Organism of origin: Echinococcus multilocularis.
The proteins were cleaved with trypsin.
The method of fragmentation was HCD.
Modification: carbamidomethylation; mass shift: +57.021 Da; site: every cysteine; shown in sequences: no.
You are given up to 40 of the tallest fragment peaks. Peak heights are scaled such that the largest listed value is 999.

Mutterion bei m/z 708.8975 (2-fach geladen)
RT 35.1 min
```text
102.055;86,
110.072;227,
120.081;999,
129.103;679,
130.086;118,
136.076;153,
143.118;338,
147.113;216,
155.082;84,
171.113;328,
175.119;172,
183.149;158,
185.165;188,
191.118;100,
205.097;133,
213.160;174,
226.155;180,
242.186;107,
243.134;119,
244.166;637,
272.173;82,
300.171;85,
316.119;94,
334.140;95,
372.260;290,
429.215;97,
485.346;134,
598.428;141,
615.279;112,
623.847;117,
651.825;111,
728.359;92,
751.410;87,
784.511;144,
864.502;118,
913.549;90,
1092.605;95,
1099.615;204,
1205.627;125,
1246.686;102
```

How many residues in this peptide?
Residue count: 12.

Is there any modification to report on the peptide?
No modification to report.

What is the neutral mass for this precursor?
The expression (m/z − 1.00728) × 2 evaluates to 1415.780 Da.

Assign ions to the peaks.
{"147.11": "y1 +K", "244.17": "y2 +P", "372.26": "y3 +K", "485.35": "y4 +L", "598.43": "y5 +L", "784.51": "y6 +W", "913.55": "y7 +E", "1099.62": "y9 +GE", "1246.69": "y10 +F", "623.85": "y10++", "171.11": "b2 +VA", "129.10": "y1-H2O", "130.09": "y1-NH3", "226.16": "y2-H2O", "300.17": "b3-H2O", "615.28": "b6-H2O", "143.12": "a2", "205.10": "internal-FG", "242.19": "internal-LK", "334.14": "internal-FGE", "429.22": "internal-EWL", "102.06": "imm(E)", "120.08": "imm(F)"}

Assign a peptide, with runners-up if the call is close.
* VAFGEEWLLKPK	0.99

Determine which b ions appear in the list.
b2.

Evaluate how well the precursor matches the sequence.
The error is -0.6 ppm relative to the theoretical m/z of 708.8979.

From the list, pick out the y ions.
y1, y2, y3, y4, y5, y6, y7, y9 and y10.

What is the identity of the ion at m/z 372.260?
The peak at m/z 372.260 comes from y3, that is, the last 3 residues (KPK), charge 1+.